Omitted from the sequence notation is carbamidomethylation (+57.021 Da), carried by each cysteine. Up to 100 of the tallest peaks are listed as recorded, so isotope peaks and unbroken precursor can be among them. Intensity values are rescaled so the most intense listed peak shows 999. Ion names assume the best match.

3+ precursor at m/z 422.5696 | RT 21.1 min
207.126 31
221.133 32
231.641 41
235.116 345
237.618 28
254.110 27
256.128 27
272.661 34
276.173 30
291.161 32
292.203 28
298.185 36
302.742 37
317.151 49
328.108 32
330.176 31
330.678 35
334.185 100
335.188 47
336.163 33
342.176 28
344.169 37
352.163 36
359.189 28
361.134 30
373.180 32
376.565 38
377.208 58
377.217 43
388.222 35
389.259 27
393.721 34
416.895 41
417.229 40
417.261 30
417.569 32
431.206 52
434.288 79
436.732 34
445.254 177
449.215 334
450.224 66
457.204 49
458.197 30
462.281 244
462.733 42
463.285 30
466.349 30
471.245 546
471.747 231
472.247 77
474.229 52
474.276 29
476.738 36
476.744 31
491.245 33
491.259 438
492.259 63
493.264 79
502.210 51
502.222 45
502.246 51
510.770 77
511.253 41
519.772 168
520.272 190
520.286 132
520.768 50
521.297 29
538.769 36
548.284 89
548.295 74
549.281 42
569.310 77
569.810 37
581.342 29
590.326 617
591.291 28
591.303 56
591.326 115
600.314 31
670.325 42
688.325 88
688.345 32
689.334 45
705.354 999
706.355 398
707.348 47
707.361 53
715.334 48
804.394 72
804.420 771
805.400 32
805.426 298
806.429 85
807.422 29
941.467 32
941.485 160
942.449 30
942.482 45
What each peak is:
276.173 → y2 +TR
377.217 → y3 +T
491.259 → y4 +N
590.326 → y5 +V
705.354 → y6 +D
804.420 → y7 +V
941.485 → y8 +H
471.245 → y8++
519.772 → y9++ +P
569.310 → y10++ +V
462.281 → b4
231.641 → b4++
388.222 → b7++ +VDV
445.254 → b8++ +N
474.229 → y4-NH3
237.618 → y4-NH3++
688.325 → y6-NH3
344.169 → y6-H2O++
462.733 → y8-NH3++
510.770 → y9-H2O++
511.253 → y9-NH3++
272.661 → b5-NH3++
330.176 → b6-NH3++
436.732 → b8-NH3++
434.288 → a4
416.895 → precursor-NH3+++
352.163 → int. HVD
449.215 → int. PHVD
548.284 → int. PHVDV
417.229 → precursor-NH3+++ isotope
463.285 → b4 isotope
471.747 → y8++ isotope
472.247 → y8++ 2nd isotope
492.259 → y4 isotope
520.272 → y9++ isotope
569.810 → y10++ isotope
591.326 → y5 isotope
689.334 → y6-NH3 isotope
706.355 → y6 isotope
707.361 → y6 2nd isotope
805.426 → y7 isotope
806.429 → y7 2nd isotope
942.482 → y8 isotope
Best candidate: KVPHVDVNTTR
Assignment confidence: secure, 99%
Modifications: none; Calculated mass: 1264.6888 Da; Precursor error: -1.4 ppm; Order taken from the database: T10-R11

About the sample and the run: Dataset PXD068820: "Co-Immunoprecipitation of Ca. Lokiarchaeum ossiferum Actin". organism=Candidatus Lokiarchaeum ossiferum. Conditions of this sample: material: formaldehyde-crosslinked cell lysate; treatment: anti-Lokiactin antibody pull-down; extract: immunoprecipitation, on-bead digest. Peptides were produced with trypsin as the protease. Analysis was carried out on timsTOF HT.